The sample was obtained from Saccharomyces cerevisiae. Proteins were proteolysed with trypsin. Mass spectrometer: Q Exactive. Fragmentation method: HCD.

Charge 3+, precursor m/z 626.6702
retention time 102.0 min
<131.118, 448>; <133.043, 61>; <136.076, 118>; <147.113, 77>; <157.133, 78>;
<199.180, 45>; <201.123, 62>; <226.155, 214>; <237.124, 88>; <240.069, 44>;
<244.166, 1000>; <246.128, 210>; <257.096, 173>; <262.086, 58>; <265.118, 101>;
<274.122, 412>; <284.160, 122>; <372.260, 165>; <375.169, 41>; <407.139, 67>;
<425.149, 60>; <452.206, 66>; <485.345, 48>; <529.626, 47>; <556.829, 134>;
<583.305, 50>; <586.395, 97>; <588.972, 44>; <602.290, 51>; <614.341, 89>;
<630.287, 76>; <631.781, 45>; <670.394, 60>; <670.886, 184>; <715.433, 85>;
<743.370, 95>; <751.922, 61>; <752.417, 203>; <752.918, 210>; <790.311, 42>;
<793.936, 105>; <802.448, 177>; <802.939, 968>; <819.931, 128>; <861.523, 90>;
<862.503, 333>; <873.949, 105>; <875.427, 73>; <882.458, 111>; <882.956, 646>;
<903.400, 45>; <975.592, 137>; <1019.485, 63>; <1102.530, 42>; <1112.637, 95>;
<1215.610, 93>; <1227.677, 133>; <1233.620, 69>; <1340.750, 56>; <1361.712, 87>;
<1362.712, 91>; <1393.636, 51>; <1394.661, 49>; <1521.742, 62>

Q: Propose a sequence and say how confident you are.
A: {"IC[+57.0215]TYIDHLFQ[+0.9840]TIKPK": "99%"}

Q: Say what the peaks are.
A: [(133.043, "C(cam) immonium"), (136.076, "Y immonium"), (147.113, "y1"), (226.155, "y2-H2O"), (237.124, "TY-CO internal"), (244.166, "y2"), (246.128, "a2"), (262.086, "C[+57.0215]T internal"), (265.118, "TY internal"), (274.122, "b2"), (372.260, "y3"), (375.169, "b3"), (407.139, "C[+57.0215]TY-H2O internal"), (425.149, "C[+57.0215]TY internal"), (452.206, "b7²⁺"), (485.345, "y4"), (556.829, "y9²⁺"), (586.395, "y5"), (588.972, "y14³⁺"), (614.341, "y10²⁺"), (670.886, "y11²⁺"), (715.433, "y6"), (752.417, "y12²⁺"), (752.918, "y12²⁺ iso1"), (793.936, "y13-H2O²⁺"), (802.939, "y13²⁺"), (862.503, "y7"), (873.949, "y14-H2O²⁺"), (882.956, "y14²⁺"), (903.400, "b7"), (975.592, "y8"), (1112.637, "y9"), (1227.677, "y10"), (1340.750, "y11"), (1393.636, "b11")]